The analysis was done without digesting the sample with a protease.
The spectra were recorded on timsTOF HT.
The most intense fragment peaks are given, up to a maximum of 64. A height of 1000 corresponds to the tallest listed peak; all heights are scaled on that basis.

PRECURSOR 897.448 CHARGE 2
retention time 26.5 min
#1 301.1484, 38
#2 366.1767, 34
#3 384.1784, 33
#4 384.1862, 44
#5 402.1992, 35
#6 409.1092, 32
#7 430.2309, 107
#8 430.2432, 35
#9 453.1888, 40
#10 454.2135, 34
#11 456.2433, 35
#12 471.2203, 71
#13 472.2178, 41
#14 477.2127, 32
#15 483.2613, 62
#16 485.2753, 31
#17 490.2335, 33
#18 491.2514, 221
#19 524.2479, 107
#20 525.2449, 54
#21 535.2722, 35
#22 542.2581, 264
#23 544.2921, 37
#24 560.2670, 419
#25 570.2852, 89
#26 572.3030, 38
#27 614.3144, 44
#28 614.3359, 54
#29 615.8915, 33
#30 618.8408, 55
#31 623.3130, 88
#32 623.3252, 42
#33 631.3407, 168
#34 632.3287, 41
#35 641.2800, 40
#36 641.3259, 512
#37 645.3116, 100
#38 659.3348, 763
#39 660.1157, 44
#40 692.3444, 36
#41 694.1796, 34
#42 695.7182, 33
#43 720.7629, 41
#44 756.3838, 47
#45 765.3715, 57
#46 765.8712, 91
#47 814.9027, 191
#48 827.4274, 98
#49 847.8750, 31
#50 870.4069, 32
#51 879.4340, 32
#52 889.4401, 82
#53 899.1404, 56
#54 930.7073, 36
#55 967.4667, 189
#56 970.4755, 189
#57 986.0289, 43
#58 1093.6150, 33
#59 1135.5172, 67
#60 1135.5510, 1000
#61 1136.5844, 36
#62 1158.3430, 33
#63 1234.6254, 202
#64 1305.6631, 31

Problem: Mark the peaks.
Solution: b4 at 301.1484 | b5-H2O at 384.1862 | b5 at 402.1992 | b6-H2O at 471.2203 | y4 at 491.2514 | b7-H2O at 542.2581 | b7 at 560.2670 | a8 at 631.3407 | b8-H2O at 641.3259 | internal-PAPNHQ at 645.3116 | b8 at 659.3348 | b15-NH3++ at 692.3444 | b9 at 756.3838 | b16++ at 765.3715 | b16++ iso1 at 765.8712 | b17++ at 814.9027 | b10 at 827.4274 | y7 at 870.4069 | y8 at 967.4667 | y10 at 1135.5510 | y11 at 1234.6254 | y12 at 1305.6631

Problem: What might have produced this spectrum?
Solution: SAAATSAVPAPNHQPEVF
Confidence: 0.99

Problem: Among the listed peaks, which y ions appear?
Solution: y4, y7, y8, y10, y11 and y12.

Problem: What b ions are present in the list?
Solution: b4, b5, b7, b8, b9, b10, b16 and b17.